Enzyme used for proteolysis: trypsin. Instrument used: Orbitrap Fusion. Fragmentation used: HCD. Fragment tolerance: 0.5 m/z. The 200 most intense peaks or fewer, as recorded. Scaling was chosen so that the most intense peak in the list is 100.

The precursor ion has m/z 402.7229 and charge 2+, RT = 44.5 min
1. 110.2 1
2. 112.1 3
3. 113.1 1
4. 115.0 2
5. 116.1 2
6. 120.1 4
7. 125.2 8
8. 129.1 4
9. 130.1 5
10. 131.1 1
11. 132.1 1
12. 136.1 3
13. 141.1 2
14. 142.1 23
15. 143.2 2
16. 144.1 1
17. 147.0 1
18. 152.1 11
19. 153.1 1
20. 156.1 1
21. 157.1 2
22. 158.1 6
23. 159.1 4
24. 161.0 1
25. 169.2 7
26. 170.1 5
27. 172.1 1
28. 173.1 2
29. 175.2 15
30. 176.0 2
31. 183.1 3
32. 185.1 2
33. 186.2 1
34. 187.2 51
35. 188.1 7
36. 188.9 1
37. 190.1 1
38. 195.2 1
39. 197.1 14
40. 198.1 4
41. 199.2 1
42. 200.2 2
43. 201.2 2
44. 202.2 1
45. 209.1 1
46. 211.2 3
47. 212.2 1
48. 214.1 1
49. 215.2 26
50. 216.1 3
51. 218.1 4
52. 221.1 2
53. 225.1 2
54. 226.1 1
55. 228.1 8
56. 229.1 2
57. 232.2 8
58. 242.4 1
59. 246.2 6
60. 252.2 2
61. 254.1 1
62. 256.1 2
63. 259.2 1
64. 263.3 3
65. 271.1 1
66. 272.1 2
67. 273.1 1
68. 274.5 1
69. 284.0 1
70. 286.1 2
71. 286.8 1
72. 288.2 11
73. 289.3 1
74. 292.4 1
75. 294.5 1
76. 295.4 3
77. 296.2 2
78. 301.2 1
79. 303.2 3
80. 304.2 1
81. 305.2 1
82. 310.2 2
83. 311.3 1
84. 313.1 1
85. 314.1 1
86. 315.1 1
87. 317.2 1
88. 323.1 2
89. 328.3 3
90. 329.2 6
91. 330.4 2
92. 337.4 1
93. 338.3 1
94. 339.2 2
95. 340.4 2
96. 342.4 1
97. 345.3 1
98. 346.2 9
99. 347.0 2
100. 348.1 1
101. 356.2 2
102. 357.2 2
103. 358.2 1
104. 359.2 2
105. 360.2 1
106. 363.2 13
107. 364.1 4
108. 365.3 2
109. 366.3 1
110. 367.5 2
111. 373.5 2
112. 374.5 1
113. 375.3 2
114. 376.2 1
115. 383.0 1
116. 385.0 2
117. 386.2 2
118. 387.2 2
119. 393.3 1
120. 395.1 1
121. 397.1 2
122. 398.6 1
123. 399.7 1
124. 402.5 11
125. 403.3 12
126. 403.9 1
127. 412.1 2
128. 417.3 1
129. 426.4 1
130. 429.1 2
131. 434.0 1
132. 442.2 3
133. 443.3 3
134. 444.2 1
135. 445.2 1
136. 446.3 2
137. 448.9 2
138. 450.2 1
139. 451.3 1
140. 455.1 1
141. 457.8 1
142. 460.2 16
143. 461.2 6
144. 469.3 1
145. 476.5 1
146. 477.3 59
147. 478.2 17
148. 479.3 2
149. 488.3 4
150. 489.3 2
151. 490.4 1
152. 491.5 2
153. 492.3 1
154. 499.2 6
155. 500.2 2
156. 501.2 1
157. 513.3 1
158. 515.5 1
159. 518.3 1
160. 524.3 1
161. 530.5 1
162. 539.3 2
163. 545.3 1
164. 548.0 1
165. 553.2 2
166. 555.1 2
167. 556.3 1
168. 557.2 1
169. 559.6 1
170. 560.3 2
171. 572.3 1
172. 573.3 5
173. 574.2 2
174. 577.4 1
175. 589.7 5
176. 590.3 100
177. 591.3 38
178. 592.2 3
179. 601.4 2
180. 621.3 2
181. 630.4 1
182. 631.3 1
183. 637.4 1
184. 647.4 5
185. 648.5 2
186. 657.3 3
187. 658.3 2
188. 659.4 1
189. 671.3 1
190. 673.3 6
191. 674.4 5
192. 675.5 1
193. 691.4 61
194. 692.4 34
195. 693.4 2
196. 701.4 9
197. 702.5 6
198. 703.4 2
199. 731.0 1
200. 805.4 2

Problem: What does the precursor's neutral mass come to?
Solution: Subtract 1.00728 from the m/z and multiply the result by 2: 803.431 Da.

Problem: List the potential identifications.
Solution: LTLNMGR
ID confidence: near certain, 99%

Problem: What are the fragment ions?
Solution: 158.1 (y1-NH3); 175.2 (y1); 187.2 (a2); 197.1 (b2-H2O); 215.2 (b2); 232.2 (y2); 328.3 (b3); 346.2 (y3-NH3 or y6++); 363.2 (y3); 364.1 (y3 isotope); 460.2 (y4-NH3); 461.2 (y4-NH3 isotope); 477.3 (y4); 478.2 (y4 isotope); 590.3 (y5); 591.3 (y5 isotope); 673.3 (y6-H2O); 691.4 (y6); 692.4 (y6 isotope)

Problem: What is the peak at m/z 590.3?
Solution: Peak at m/z 590.3, assigned y5: the last 5 residues (LNMGR), charge 1+.

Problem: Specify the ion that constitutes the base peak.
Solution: Peak m/z 590.3 -> y5: the last 5 residues (LNMGR), charge 1+.